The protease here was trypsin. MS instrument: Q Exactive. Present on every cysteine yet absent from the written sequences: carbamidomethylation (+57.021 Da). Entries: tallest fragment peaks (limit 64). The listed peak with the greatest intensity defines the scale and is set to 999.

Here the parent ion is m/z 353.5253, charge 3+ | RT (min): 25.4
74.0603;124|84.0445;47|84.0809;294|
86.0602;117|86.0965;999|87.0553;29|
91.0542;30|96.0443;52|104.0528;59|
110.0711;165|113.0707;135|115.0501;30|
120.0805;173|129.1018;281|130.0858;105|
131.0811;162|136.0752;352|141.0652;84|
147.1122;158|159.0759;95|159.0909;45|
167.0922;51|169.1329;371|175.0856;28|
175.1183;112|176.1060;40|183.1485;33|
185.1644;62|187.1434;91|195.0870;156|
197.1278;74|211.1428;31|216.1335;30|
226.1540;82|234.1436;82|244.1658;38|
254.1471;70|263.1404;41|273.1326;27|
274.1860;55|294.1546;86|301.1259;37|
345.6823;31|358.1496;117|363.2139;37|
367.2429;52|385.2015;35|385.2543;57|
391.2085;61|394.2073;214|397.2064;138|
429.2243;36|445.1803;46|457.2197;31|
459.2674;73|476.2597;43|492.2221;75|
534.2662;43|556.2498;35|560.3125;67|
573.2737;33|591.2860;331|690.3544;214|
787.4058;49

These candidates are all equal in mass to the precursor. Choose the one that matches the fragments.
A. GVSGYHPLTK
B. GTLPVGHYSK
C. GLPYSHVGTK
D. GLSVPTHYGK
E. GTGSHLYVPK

The answer is GTLPVGHYSK, option B.

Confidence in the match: secure
Annotated peaks: y1 +K (147.1122), y1++ (74.0603), y2 +S (234.1436), y3 +Y (397.2064), y4 +H (534.2662), y5 +G (591.2860), y6 +V (690.3544), y6++ (345.6823), y7 +P (787.4058), y7++ (394.2073), y7+++ (263.1404), b2 +GT (159.0759), y1-H2O (129.1018), y1-NH3 (130.0858), y2-H2O (216.1335), y5-H2O (573.2737), y7-H2O++ (385.2015), b2-H2O (141.0652), b3-H2O (254.1471), a2 (131.0811), a3 (244.1658), internal GH-CO (167.0922), internal PV-CO (169.1329), internal LP-CO (183.1485), internal GH (195.0870), internal PV (197.1278), internal LP (211.1428), internal HY-CO (273.1326), internal VGH (294.1546), internal HY (301.1259), internal GHY (358.1496), internal PVGH (391.2085), internal GHYS (445.1803), internal VGHY (457.2197), Imm-K-NH3 (84.0809), Imm-L/I (86.0965), Imm-H (110.0711), Imm-Y (136.0752)